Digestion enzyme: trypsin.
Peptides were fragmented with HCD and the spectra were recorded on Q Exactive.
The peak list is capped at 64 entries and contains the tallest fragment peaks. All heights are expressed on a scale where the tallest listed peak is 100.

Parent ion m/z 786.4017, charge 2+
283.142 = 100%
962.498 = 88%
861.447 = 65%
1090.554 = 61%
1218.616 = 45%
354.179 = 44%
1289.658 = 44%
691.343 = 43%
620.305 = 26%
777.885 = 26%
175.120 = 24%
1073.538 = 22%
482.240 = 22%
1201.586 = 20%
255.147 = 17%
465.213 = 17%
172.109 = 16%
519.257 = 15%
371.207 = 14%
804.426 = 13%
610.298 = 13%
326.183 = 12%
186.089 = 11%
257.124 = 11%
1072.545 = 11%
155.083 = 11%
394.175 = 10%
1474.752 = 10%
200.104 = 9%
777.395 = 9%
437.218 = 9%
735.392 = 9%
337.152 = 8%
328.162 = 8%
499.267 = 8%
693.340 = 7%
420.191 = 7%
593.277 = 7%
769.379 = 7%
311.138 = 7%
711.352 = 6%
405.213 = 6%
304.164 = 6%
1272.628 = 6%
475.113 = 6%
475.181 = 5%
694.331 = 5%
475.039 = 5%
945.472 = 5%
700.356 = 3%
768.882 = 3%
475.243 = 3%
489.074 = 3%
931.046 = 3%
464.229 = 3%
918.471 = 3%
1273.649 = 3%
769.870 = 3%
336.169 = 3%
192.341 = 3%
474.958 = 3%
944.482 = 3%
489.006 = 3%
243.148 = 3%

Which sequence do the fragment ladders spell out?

Precursor m/z 786.4017, charge 2+, neutral mass 1570.789 Da.

Beginning at water plus a proton (19.018), read the y ions from the C-terminus:
y1 175.120: +156.102 = R
y2 304.164: +129.044 = E
y3 405.213: +101.049 = T
y4 519.257: +114.044 = N
y5 620.305: +101.048 = T
y6 691.343: +71.038 = A
y7 804.426: +113.083 = L/I
y8 861.447: +57.021 = G
y9 962.498: +101.051 = T
y10 1090.554: +128.056 = Q
y11 1218.616: +128.062 = Q
y12 1289.658: +71.042 = A
From: last y ion; to: whole peptide (MH+); difference: 282.14 = residues not identified by this step

b ladder from the N-terminus, baseline proton = 1.007:
b2 155.083: +154.076 = possibly G + P (order not shown)
b3 283.142: +128.059 = Q
b4 354.179: +71.037 = A
b5 482.240: +128.061 = Q
b6 610.298: +128.058 = Q
b7 711.352: +101.054 = T

Putting the steps together: [154.076]QAQQTGLATNTER. This is not a full sequence. Read L as L or I.

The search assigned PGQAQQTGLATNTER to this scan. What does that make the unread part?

154.076 Da is PG, whose residues add up to 154.074.
Total: 1570.770 Da calculated, 1570.789 Da from the precursor.

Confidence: 99%
Ion assignments: {"y1": 175.120, "y2": 304.164, "y3": 405.213, "y4": 519.257, "y5": 620.305, "y6": 691.343, "y7": 804.426, "y8": 861.447, "y9": 962.498, "y10": 1090.554, "y11": 1218.616, "y12": 1289.658, "b2": 155.083, "b3": 283.142, "b4": 354.179, "b5": 482.240, "b6": 610.298, "b7": 711.352, "y9-H2O": 944.482, "y9-NH3": 945.472, "y10-H2O": 1072.545, "y10-NH3": 1073.538, "y11-NH3": 1201.586, "y12-NH3": 1272.628, "y13-H2O++": 700.356, "b4-H2O": 336.169, "b4-NH3": 337.152, "b5-H2O": 464.229, "b5-NH3": 465.213, "b6-NH3": 593.277, "b7-H2O": 693.340, "a3": 255.147, "a4": 326.183, "p-H2O++": 777.395, "p-NH3++": 777.885, "int QA-CO": 172.109, "int GQ": 186.089, "int QA": 200.104, "int QQ": 257.124, "int QAQ": 328.162}